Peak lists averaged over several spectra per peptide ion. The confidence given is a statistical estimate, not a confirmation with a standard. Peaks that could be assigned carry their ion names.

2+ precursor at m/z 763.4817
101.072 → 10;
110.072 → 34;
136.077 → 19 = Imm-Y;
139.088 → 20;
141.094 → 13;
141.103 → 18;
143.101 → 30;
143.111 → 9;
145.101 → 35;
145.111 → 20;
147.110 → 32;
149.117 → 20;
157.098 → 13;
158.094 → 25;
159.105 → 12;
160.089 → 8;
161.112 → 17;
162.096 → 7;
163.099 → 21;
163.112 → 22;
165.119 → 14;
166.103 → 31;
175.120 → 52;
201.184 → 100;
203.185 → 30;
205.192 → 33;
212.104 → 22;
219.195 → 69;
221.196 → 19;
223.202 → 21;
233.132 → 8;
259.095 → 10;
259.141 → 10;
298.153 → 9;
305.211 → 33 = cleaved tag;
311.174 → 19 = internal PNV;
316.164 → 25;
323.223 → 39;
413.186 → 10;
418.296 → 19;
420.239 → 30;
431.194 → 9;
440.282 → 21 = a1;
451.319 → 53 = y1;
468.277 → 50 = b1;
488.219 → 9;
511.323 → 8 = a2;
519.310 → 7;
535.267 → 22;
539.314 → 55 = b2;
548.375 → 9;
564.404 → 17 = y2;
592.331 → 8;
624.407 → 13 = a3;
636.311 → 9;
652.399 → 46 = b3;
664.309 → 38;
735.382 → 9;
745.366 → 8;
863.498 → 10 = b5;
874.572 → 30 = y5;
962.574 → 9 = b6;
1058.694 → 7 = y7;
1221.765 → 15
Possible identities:
1) [iTRAQ8plex]-YALPNVIK[iTRAQ8plex] (high)
Theoretical neutral mass: 1524.9489 Da
Bonds covered: 6 of 7
Protein match: HTH-type transcriptional regulator CysB (cysB, P0A9F3)
Protein positions: 106-113
Protein's organism: Escherichia coli
Order taken from the database: P4-N5

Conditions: Species: Escherichia coli. Fragmentation type: HCD.